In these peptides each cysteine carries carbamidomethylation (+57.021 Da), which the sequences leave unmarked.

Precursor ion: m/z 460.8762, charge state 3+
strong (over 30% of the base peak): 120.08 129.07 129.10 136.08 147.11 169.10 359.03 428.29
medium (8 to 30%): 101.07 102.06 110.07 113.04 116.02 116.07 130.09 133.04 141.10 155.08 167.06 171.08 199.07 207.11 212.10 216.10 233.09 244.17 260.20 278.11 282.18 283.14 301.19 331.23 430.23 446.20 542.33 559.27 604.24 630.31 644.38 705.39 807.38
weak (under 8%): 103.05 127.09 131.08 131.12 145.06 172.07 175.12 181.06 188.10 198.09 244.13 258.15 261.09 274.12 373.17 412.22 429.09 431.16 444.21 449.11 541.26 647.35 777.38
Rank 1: DKEACFAEEGPK
Reliability: 0.99
Formula: C58H89N15O22S | Share of listed intensity explained: 36% | Precursor neutral mass: 1379.607 Da | Termini: one end was not made by the enzyme | Order not shown by the fragments: D1-K2
Explained peaks: 102.06 = immonium E, 120.08 = immonium F, 129.10 = y1-18, 130.09 = y1-17, 133.04 = immonium C(cam), 147.11 = y1, 244.13 = b2, 244.17 = y2, 301.19 = y3, 373.17 = b3, 412.22 = y4-18, 430.23 = y4, 444.21 = b4, 541.26 = y5-18, 559.27 = y5, 604.24 = b5, 630.31 = y6, 777.38 = y7

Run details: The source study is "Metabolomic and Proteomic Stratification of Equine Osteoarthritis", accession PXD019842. The sample material stems from Equus caballus. Proteolysis was carried out with trypsin. The instrument used was Q Exactive.